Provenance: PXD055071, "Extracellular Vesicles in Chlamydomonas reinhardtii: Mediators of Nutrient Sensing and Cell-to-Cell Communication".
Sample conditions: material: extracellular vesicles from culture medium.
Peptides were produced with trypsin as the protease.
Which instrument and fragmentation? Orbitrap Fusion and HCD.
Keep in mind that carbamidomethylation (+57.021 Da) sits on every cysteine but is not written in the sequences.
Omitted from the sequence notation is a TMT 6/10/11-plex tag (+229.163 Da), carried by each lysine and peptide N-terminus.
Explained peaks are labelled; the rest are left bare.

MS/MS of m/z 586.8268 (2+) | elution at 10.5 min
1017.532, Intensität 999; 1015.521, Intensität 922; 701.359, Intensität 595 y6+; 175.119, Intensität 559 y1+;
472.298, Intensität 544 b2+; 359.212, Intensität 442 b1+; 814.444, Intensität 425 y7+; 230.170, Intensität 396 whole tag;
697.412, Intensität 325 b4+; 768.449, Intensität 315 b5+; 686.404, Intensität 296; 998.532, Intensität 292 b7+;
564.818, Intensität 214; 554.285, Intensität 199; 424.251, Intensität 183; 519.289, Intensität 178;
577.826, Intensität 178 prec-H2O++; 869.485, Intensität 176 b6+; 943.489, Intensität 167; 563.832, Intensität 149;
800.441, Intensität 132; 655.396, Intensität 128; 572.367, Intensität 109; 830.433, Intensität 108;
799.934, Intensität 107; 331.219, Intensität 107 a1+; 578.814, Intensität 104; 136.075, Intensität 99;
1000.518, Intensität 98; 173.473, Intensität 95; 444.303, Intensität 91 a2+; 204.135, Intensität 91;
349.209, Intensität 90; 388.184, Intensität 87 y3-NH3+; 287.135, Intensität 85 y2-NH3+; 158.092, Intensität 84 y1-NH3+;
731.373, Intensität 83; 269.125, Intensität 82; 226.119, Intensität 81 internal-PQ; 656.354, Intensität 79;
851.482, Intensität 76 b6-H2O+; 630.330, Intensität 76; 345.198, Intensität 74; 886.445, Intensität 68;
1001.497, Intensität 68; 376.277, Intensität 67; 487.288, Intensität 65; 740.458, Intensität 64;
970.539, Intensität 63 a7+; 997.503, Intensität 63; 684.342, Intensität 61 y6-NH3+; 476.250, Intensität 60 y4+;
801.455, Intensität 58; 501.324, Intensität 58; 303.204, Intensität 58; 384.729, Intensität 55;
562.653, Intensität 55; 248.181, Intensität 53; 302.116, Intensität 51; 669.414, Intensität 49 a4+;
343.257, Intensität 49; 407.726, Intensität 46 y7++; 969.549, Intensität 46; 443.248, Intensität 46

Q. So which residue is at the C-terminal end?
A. Arginine (R).

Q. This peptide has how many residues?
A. 8 residues in total.

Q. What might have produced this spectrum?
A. ELPQATER
Certainty: 0.99
Other possibilities: none in contention

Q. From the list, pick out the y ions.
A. y1, y4, y6 and y7.